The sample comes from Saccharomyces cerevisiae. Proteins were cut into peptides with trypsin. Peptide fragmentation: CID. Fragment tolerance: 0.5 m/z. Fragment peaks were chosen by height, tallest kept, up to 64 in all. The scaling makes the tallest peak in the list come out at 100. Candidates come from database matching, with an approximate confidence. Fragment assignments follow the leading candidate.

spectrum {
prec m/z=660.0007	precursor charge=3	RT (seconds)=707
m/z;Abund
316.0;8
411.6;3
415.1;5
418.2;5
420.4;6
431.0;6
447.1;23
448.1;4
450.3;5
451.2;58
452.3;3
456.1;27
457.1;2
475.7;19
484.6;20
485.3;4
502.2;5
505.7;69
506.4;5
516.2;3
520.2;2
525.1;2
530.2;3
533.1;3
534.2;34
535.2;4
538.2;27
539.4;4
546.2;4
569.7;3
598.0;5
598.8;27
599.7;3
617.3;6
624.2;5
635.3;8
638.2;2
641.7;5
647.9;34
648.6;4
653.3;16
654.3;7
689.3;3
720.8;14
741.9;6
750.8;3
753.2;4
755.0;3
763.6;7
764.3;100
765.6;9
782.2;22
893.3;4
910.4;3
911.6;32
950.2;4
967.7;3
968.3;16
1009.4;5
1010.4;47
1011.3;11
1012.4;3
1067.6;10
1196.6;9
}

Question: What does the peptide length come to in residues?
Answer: Residue count: 13.

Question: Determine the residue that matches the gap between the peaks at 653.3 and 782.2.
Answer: The distance between the peaks is 128.9, which fits the residue mass of glutamate (E), 129.0.

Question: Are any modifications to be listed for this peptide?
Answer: Yes. On the peptide: an iTRAQ 8-plex tag on the N-terminus and an iTRAQ 8-plex tag on K13.

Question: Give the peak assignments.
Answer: 451.2 = y1 +K(itraq8), 538.2 = y2 +S, 653.3 = y3 +D, 782.2 = y4 +E, 968.3 = y6 +GE, 484.6 = y6^2, 569.7 = y8^2 +AV, 624.2 = b3 +(itraq8)-DGF, 1010.4 = b7, 505.7 = b7^2, 1196.6 = b9 +GE, 598.8 = b9^2, 720.8 = b11^2 +ED, 764.3 = b12^2 +S, 520.2 = y2-18, 635.3 = y3-18, 475.7 = y6-18^2, 447.1 = b6-18^2, 456.1 = b6^2 or y5^2, 534.2 = y7^2 or b8^2, 911.6 = y5 or b6, 1067.6 = y7 or b8, 452.3 = y1 isotope, 539.4 = y2 isotope, 654.3 = y3 isotope, 1011.3 = b7 isotope

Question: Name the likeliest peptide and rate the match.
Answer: (itraq8)-DGFESAVGEEDSK(itraq8), almost certain

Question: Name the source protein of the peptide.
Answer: RNA-binding protein SRO9 (SRO9, P25567), residues 144 to 156.